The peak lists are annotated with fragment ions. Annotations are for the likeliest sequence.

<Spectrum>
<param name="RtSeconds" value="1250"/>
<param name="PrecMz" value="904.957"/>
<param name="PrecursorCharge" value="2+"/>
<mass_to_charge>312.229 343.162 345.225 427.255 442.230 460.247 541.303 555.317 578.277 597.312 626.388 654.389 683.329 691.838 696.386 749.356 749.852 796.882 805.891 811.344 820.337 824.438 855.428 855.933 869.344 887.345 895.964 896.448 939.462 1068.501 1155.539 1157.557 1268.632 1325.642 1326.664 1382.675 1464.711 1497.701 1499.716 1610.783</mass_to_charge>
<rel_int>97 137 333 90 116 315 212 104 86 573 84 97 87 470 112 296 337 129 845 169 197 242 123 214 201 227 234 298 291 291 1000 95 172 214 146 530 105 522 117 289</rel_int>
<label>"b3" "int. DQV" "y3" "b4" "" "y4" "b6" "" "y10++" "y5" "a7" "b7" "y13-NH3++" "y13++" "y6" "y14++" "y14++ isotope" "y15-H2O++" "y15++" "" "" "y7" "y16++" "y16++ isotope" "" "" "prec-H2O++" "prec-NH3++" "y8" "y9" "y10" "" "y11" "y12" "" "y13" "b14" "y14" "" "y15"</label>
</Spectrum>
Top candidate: VVLDGGLSEDQVHDAVR
ID confidence: high
Elemental formula: C76H125N23O28
Theoretical neutral mass: 1807.9064 Da
Share of listed intensity explained: 87%
Bonds covered: 14 of 16
Protein's organism: Myxococcus xanthus
Observed mass: 1807.899 Da
Order not fixed by the main ion series: A15-R17

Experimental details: Origin (species): Myxococcus xanthus DK 1622. Conditions of this sample: strain: DK1622 background; material: cells. Protease for the digest: trypsin. The peptide ions were fragmented by HCD; the mass spectrometer was Orbitrap Exploris 480.